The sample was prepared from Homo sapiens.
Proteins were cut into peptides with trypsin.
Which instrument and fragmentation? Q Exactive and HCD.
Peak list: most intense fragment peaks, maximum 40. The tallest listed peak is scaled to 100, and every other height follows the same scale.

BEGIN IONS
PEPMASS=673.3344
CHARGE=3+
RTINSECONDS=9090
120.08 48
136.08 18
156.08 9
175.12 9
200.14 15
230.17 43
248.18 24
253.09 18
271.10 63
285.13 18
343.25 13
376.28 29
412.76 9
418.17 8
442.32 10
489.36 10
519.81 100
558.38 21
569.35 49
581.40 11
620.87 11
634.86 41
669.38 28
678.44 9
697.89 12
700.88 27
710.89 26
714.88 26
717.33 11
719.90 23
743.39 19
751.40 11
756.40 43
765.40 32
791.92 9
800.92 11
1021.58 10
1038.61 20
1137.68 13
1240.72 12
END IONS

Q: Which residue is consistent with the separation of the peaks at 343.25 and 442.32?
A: The two peaks differ by 99.07; this matches valine (V), residue mass 99.07.

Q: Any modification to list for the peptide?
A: Affirmative: a TMT 6/10/11-plex tag on the N-terminus and carbamidomethylation on C10.

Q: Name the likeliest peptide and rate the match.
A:
#1 [TMT6plex]-LVRPEVDVMC[Carbamidomethyl]TAFHD (high, 90%)

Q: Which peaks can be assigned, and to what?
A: imm(F) (120.08) | whole tag (230.17) | y2-H2O (253.09) | y2 (271.10) | internal FH (285.13) | b1 (343.25) | b5²⁺ (412.76) | y3 (418.17) | b2 (442.32) | b7²⁺ (519.81) | b8²⁺ (569.35) | b3-NH3 (581.40) | b9²⁺ (634.86) | b10²⁺ (714.88) | b11-H2O²⁺ (756.40) | b11²⁺ (765.40) | b12-H2O²⁺ (791.92) | b12²⁺ (800.92) | b7-NH3 (1021.58) | b7 (1038.61) | b8 (1137.68)

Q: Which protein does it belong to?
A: Albumin (ALB, P02768), residues 139 to 153.

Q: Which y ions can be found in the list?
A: y2 and y3.